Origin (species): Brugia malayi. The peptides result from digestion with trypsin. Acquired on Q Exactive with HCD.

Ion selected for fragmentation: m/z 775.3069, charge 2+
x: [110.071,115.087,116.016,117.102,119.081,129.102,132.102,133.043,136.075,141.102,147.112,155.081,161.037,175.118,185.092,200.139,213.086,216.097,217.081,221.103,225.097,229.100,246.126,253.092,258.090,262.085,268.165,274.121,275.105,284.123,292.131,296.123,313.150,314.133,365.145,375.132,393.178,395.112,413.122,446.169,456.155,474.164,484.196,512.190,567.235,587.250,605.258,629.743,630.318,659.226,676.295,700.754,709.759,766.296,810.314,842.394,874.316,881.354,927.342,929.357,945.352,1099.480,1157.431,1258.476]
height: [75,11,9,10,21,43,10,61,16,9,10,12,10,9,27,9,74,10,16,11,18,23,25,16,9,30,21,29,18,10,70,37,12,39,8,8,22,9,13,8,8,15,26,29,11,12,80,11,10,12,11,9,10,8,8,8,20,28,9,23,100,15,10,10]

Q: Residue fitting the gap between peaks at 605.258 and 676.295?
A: Delta = 71.037; match: alanine (A) (residue mass 71.037).

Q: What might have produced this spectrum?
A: VC[+57.0215]DHM[+15.9949]TNAPDTC[+57.0215]I - confident, 99%

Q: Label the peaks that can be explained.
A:
- y(1) +I, 132.10
- y(2) +C[+57.0215], 292.13
- y(3) +T, 393.18
- y(5) +PD, 605.26
- y(6) +A, 676.30
- b(3) +VC[+57.0215]D, 375.13
- b(4) +H, 512.19
- b(5) +M[+15.9949], 659.23
- b(7) +TN, 874.32
- b(8) +A, 945.35
- b(10) +PD, 1157.43
- b(11) +T, 1258.48
- b(11)++, 629.74
- b(12)++ +C[+57.0215], 709.76
- y(2)-H2O, 274.12
- y(5)-H2O, 587.25
- b(7)-CH4SO, 810.31
- b(8)-CH4SO, 881.35
- b(8)-H2O, 927.34
- b(12)-H2O++, 700.75
- a(4), 484.20
- prec-H2O++, 766.30
- internal APD, 284.12
- internal PDT-H2O, 296.12
- internal PDT, 314.13
- internal C[+57.0215]DH, 413.12
- internal PDTC[+57.0215], 474.16
- H immonium, 110.07
- C(cam) immonium, 133.04

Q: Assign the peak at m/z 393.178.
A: The ion observed at m/z 393.178 is y(3). It represents the last 3 residues (TCI), charge 1+.

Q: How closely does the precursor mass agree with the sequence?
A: The calculated m/z comes out at 775.3076, for an error of -0.9 ppm.

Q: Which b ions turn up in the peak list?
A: b3, b4, b5, b7, b8, b10, b11 and b12.